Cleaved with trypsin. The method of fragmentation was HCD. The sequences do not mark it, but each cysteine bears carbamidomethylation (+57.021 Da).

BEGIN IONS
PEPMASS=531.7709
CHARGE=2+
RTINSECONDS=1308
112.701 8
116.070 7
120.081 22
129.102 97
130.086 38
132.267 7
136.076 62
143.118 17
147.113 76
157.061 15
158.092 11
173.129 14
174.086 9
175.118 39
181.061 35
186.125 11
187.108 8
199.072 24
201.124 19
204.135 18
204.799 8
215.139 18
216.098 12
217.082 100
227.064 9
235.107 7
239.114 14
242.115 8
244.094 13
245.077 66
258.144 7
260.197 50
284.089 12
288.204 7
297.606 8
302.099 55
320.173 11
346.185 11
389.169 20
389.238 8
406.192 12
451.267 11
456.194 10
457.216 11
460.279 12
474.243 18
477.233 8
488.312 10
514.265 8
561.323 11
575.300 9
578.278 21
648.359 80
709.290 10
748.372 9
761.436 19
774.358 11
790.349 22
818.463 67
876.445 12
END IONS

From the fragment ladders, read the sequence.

Precursor: m/z 531.7709; charge: 2+; neutral mass: 1061.527 Da.

y ladder from the C-terminus, baseline water + proton = 19.018:
y1 147.113: +128.095 = K
y2 260.197: +113.084 = L/I
y3 389.238: +129.041 = E
y4 460.279: +71.041 = A
y5 561.323: +101.044 = T
y6 648.359: +87.036 = S
y7 761.436: +113.077 = L/I
y8 818.463: +57.027 = G
How far from the last y ion to MH+? 244.07 = maybe D + E, or M(+15.99) + P; order not shown

For the b series, read from the N-terminus and start from a proton (1.007):
b2 245.077: +244.070 = maybe D + E, or M(+15.99) + P; order not shown
b3 302.099: +57.022 = G

Partial sequence: {244.070}GLSTAELK. Mass does not tell L from I, so L stands for either.

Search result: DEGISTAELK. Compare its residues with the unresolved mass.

DE weighs 244.070, for the gap of 244.070.
Calculated mass 1061.524 Da; observed 1061.527 Da.

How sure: very strong, 99%
Fragment annotation: 147.113 = y1 | 260.197 = y2 | 389.238 = y3 | 460.279 = y4 | 561.323 = y5 | 648.359 = y6 | 761.436 = y7 | 818.463 = y8 | 245.077 = b2 | 302.099 = b3 | 129.102 = y1-H2O | 130.086 = y1-NH3 | 227.064 = b2-H2O | 284.089 = b3-H2O | 217.082 = a2 | 173.129 = internal-IS-CO | 201.124 = internal-IS | 258.144 = internal-GIS | 389.169 = internal-STAE